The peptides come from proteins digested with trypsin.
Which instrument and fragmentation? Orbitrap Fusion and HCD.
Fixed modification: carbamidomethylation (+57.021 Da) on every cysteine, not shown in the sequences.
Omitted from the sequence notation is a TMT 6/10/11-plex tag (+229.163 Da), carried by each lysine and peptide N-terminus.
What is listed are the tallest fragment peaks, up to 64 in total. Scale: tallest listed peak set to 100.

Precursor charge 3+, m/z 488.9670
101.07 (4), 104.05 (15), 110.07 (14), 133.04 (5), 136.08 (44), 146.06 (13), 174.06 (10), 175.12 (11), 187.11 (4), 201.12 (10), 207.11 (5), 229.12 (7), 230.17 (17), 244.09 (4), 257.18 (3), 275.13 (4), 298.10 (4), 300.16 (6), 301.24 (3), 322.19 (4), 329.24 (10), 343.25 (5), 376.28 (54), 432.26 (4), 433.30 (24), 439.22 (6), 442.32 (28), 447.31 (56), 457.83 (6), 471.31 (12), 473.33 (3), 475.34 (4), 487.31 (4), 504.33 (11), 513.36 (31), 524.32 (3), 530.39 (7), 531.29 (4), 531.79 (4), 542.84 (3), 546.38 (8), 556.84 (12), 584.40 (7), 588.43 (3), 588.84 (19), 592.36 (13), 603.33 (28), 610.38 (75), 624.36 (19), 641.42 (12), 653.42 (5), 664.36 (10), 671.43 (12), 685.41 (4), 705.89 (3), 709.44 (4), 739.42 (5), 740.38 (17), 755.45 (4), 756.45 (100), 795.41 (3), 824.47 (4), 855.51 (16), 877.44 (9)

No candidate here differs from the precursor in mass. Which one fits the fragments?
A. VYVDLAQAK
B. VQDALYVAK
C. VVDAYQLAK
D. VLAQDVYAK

D
A count of matched b and y ions gives 4 for A, 6 for B, 3 for C and 11 for D.

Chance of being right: 0.99
Labelled peaks: 756.45 [b5], 610.38 [y3], 447.31 [y2], 376.28 [y1], 136.08 [imm(Y)], 513.36 [b3], 442.32 [b2], 230.17 [cleaved tag], 855.51 [b6], 641.42 [b4], 329.24 [b1], 739.42 [b5-NH3], 244.09 [internal QD], 709.44 [y4], 101.07 [imm(Q)], 824.47 [y5], 301.24 [a1]
Probable co-eluting peptide: LQISMCQK [z=3] - 471.31 [b2], 504.33 [y2], 584.40 [b3], 664.36 [y3], 671.43 [b4], 795.41 [y4]